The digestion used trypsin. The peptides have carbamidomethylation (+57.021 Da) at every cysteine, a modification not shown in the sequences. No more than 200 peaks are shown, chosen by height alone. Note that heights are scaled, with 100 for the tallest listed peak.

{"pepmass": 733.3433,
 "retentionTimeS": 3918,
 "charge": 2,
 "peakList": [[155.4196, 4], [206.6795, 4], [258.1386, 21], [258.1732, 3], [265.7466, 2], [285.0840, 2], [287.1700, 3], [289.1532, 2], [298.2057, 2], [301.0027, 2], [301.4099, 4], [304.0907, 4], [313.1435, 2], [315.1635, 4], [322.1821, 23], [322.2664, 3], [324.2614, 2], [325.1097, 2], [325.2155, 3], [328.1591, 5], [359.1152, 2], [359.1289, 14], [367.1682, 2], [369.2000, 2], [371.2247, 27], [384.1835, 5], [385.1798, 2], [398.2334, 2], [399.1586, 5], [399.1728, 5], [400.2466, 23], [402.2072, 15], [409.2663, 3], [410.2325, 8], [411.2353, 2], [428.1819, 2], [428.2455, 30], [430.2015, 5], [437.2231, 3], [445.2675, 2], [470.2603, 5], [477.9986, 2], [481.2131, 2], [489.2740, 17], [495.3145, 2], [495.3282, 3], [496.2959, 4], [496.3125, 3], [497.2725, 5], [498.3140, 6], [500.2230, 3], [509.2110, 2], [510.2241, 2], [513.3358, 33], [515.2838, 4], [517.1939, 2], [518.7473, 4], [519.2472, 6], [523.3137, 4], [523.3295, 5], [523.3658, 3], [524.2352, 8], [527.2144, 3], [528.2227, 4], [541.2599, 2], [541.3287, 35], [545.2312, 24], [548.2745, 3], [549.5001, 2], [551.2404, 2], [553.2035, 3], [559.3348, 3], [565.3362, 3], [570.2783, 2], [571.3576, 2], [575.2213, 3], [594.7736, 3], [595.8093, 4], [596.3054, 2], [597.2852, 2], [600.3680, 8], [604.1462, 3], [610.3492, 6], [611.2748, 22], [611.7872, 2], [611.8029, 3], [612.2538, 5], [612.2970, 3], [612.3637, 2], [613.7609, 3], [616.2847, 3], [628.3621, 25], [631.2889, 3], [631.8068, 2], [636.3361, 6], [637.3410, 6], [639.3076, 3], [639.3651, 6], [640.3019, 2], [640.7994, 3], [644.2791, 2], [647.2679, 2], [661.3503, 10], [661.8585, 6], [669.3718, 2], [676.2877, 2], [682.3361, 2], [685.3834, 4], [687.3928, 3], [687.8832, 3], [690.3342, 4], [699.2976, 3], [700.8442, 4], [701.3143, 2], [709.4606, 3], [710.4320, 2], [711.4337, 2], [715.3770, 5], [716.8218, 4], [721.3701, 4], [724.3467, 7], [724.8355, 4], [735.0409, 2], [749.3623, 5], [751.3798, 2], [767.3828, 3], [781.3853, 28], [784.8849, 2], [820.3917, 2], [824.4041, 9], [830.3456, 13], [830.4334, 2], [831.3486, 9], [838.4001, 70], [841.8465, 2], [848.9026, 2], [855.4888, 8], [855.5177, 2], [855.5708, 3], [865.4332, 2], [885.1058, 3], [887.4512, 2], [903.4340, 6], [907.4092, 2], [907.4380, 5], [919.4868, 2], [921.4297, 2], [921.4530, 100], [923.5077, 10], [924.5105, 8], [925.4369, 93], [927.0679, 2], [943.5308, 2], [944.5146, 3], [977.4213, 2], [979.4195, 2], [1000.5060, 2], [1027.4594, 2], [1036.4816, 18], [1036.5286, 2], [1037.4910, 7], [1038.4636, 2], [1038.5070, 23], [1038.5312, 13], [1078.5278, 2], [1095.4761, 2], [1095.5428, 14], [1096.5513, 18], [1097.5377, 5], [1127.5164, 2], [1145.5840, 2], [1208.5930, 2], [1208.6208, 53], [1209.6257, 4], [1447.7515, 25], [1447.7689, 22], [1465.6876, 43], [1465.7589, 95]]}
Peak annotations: 402.2072 = a(4), 430.2015 = b(4), 489.2740 = y(4), 510.2241 = y(9)-NH3++, 518.7473 = y(9)++, 519.2472 = y(9)++ iso1, 527.2144 = b(5)-H2O, 545.2312 = b(5), 611.7872 = y(10)++, 631.2889 = y(11)-H2O++, 636.3361 = y(5), 640.3019 = y(11)++, 640.7994 = y(11)++ iso1, 699.2976 = b(7), 724.3467 = prec-H2O++, 724.8355 = prec-NH3++, 749.3623 = y(6)-H2O, 767.3828 = y(6), 824.4041 = y(7), 830.3456 = b(8), 831.3486 = b(8) iso1, 903.4340 = y(8)-H2O, 921.4530 = y(8), 977.4213 = b(9), 1036.4816 = y(9), 1037.4910 = y(9) iso1, 1465.6876 = prec
Best match: SVGWDPGMFSLNR [very high]
Mods: none | Calculated mass: 1464.6820 Da | Termini: one end was not made by the enzyme | Residues whose order the peaks leave open: S1-V2, S10-R13